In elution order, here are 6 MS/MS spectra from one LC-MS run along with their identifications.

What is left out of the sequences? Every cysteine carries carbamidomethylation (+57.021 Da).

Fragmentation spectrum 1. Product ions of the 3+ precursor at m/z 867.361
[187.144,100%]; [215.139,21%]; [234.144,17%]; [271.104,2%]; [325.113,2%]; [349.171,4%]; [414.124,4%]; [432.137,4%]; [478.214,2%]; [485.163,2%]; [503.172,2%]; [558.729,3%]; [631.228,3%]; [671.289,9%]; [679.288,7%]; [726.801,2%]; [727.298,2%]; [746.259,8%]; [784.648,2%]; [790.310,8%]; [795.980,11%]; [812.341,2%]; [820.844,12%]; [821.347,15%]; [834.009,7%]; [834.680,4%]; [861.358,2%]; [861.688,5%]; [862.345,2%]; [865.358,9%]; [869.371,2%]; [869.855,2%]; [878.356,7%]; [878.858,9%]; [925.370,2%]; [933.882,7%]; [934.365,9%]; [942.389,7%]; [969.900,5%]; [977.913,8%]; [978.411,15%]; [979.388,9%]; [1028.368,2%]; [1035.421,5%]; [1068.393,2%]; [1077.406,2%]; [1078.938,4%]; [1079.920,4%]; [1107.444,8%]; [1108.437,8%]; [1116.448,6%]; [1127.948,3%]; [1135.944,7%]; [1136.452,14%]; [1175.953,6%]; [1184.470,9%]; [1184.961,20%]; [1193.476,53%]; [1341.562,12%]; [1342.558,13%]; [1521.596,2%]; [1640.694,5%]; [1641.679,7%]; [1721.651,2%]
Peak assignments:
y2 +SK: 234.14
y3 +D: 349.17
y4 +E: 478.21
y6 +SN: 679.29
y8 +GE: 865.36
y9 +N: 979.39
y10 +H: 1116.45
y10^2: 558.73
y12 +PQ: 1341.56
y12^2: 671.29
y15 +GNQ: 1640.69
y15^2: 820.84
y16^2 +D: 878.36
y17^2 +Q: 942.39
y18^2 +A: 977.91
y19^2 +D: 1035.42
y20^2 +S: 1078.94
y21^2 +G: 1107.44
y22^2 +G: 1135.94
y23^2 +N[Deamidated]: 1193.48
y23^3: 795.98
b2 +TL: 215.14
y7-18: 790.31
y13-17^2: 726.80
y15-17^2: 812.34
y16-18^2: 869.37
y16-17^2: 869.86
y17-17^2: 933.88
y23-18^2: 1184.47
y23-17^2: 1184.96
a2: 187.14
p-18^3: 861.36
p-17^3: 861.69
y13-17^2 13C: 727.30
y15^2 13C: 821.35
y16^2 13C: 878.86
y18^2 13C: 978.41
y22^2 13C: 1136.45
y12 13C: 1342.56
Hits:
#1 TLN[Deamidated]GGSDAQDGNQPQHNGESNEDSK | confident
Bond coverage: 17 of 24 | Source protein: PC4 and SFRS1-interacting protein (PSIP1, O75475) | Organism: Homo sapiens

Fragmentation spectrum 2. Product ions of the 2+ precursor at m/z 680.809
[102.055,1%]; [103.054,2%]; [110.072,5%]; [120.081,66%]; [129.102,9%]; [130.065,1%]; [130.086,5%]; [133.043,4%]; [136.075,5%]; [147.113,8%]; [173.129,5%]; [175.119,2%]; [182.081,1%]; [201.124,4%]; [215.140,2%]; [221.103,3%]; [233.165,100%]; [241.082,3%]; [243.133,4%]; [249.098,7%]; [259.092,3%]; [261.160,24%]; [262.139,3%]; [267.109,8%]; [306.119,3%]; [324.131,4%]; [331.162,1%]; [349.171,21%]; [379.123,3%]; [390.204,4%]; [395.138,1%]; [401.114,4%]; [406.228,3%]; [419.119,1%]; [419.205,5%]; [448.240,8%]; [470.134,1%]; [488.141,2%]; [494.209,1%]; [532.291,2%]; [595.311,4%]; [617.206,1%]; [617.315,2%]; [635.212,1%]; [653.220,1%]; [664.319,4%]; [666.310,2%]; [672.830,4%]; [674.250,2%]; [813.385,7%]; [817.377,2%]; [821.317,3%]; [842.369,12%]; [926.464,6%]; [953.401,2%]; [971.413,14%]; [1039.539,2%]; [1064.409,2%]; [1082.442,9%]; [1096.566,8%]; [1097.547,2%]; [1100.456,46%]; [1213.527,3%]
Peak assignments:
y1 +K: 147.11
y2 +D: 262.14
y3 +S: 349.17
y4 +V: 448.24
y5 +F: 595.31
y7 +CS: 842.37
y8 +E: 971.41
y9 +E: 1100.46
b2 +FI: 261.16
b3 +E: 390.20
y1-18: 129.10
y1-17: 130.09
y3-18: 331.16
y8-18: 953.40
y9-18: 1082.44
a2: 233.17
int(IE-28): 215.14
int(EE-18): 241.08
int(IE): 243.13
int(EE): 259.09
int(CSF): 395.14
int(CSFV): 494.21
imm(E): 102.06
imm(F): 120.08
imm(C(cam)): 133.04
Hits:
#1 FIEECSFVSDK | confident
Bond coverage: 8 of 10

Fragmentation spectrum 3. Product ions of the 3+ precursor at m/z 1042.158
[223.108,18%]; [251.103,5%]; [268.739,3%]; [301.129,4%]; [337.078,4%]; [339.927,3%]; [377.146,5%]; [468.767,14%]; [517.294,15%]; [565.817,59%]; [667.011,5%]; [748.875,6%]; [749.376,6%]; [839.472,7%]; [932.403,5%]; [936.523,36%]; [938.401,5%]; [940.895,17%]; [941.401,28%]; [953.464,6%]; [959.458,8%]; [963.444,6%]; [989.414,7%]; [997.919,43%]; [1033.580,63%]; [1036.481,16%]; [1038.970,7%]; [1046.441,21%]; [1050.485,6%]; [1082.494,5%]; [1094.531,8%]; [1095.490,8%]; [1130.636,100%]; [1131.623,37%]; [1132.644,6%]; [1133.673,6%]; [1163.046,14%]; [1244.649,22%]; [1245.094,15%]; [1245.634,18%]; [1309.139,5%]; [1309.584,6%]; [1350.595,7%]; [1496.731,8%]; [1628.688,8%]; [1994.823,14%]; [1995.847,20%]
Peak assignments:
y7: 839.47
y8 +P: 936.52
y8^2: 468.77
y9 +P: 1033.58
y9^2: 517.29
y10 +P: 1130.64
y10^2: 565.82
y13 +HDN: 1496.73
y13^2: 748.88
y18^2: 1094.53
y19^2 +H: 1163.05
b2 +SY: 251.10
b9: 1050.49
b11 +YH: 1350.60
b13 +YD: 1628.69
b15^2 +HD: 940.90
b16 +N: 1994.82
b16^2: 997.92
b17^2 +P: 1046.44
b4-18: 377.15
b16-17^2: 989.41
a2: 223.11
p-17^3: 1036.48
int(YH): 301.13
y13^2 13C: 749.38
b15^2 13C: 941.40
Hits:
#1 SYSGIEYHLYHYDHDNPPPPQQTPLR | fairly confident
Bond coverage: 11 of 25 | Source protein: Peregrin (BRPF1, P55201) | Organism: Homo sapiens

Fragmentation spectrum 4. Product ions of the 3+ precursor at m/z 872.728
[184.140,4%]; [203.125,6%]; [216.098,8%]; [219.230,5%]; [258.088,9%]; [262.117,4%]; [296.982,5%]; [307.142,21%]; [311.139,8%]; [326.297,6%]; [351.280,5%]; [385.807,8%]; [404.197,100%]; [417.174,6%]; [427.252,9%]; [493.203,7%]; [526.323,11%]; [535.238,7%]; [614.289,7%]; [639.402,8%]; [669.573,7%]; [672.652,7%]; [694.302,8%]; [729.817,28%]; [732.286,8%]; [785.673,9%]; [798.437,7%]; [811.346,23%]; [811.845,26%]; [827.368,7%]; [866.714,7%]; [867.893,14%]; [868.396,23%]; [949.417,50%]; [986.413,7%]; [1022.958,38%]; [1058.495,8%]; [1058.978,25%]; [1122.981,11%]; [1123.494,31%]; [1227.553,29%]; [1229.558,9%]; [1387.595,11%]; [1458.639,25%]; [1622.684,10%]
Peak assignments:
y2 +CK: 307.14
y3 +P: 404.20
y4 +M: 535.24
y11: 1227.55
y11^2: 614.29
y12 +C: 1387.60
y12^2: 694.30
y13 +A: 1458.64
y13^2: 729.82
y14^2 +Y: 811.35
y15^2 +L: 867.89
y16^2 +Y: 949.42
y17^2 +F: 1022.96
y18^2 +A: 1058.50
y19^2 +E: 1122.98
p-18^3: 866.71
int(SQ): 216.10
int(FY): 311.14
y14^2 13C: 811.85
y15^2 13C: 868.40
Hits:
#1 VGSQEAFYLYACGPNHTSVMPCK | confident
Bond coverage: 12 of 22 | Source protein: Lysosomal-trafficking regulator (LYST, Q99698) | Organism: Homo sapiens

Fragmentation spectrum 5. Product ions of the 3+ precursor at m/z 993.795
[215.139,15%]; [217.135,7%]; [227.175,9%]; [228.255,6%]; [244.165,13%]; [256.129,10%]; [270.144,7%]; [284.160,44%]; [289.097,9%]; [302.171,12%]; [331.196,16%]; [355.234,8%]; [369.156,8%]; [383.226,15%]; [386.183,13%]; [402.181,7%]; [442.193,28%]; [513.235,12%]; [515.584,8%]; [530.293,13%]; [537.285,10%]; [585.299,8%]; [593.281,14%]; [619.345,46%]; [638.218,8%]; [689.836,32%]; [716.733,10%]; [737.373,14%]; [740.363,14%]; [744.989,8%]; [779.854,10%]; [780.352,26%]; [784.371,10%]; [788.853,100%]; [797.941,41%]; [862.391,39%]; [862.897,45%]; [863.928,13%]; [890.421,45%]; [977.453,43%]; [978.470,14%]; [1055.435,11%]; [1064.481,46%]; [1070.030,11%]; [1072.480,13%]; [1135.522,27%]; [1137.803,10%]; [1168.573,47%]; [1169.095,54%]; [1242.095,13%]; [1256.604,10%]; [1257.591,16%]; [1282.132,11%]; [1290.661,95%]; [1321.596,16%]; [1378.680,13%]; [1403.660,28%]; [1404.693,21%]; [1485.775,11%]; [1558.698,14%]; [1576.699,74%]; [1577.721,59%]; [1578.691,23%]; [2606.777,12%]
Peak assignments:
y2 +PK: 244.17
y3 +S: 331.20
y5 +AQ: 530.29
y9: 890.42
y10 +S: 977.45
y11 +S: 1064.48
y12 +A: 1135.52
y14 +GE: 1321.60
y17 +PGT: 1576.70
y17^2: 788.85
y18^2 +F: 862.39
b3 +QAW: 386.18
b7: 784.37
b9 +CQ: 1072.48
b11 +LA: 1256.60
b12 +F: 1403.66
y17-18: 1558.70
y17-18^2: 779.85
y17-17^2: 780.35
b3-17: 369.16
b9-17: 1055.44
int(PGT): 256.13
int(ICQ): 402.18
int(PGTGE): 442.19
y18^2 13C: 862.90
Hits:
#1 QAWMGPICQLAFPGTGEASSGSTDAQSPK | fairly confident
Bond coverage: 13 of 28 | Source protein: Docking protein 3 (DOK3, Q7L591) | Organism: Homo sapiens

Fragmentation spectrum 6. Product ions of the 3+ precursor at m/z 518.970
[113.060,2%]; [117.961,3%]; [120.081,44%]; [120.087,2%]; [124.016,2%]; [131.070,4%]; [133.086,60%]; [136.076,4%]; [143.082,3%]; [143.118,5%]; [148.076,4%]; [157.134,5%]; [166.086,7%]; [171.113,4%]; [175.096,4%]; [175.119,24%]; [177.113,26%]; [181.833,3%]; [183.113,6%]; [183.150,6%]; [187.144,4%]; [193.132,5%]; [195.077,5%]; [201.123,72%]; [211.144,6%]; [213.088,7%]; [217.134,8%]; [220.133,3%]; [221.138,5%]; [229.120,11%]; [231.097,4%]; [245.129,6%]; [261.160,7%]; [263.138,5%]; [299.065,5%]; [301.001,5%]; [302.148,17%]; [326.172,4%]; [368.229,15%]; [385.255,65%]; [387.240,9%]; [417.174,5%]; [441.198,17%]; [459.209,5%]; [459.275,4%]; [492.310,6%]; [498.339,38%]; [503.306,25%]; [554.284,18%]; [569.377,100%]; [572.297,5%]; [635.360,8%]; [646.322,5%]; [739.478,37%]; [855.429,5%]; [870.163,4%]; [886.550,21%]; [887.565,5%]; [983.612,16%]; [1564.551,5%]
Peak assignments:
y1 +R: 175.12
y3 +PI: 385.26
y3^2: 193.13
y4 +L: 498.34
y5 +A: 569.38
y7 +GI: 739.48
y8 +F: 886.55
y9 +P: 983.61
y9^2: 492.31
b2 +DL: 229.12
b4 +ET: 459.21
b5 +L: 572.30
y3-17: 368.23
b4-18: 441.20
b5-18: 554.28
b8-18: 855.43
a2: 201.12
int(GI-28): 143.12
int(GI): 171.11
int(LP-28): 183.15
int(LP): 211.14
int(ET-18): 213.09
int(PF-28): 217.13
int(ET): 231.10
int(PF): 245.13
int(PFG): 302.15
imm(F): 120.08
Hits:
#1 DLETLPFGIALPIR | confident
Bond coverage: 9 of 13 | Source protein: Anaphase-promoting complex subunit 1 (ANAPC1, Q9H1A4) | Organism: Homo sapiens

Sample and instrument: The origin of the sample is Homo sapiens. Experimental condition: material: peripheral blood mononuclear cell nuclear extract; treatment: none (nuclear proteome); extract: nuclear extract, FASP digest; method: label-free, SAX fractionation; fraction: SAX pH 5. The proteins underwent trypsin digestion. Ion dissociation was performed by HCD.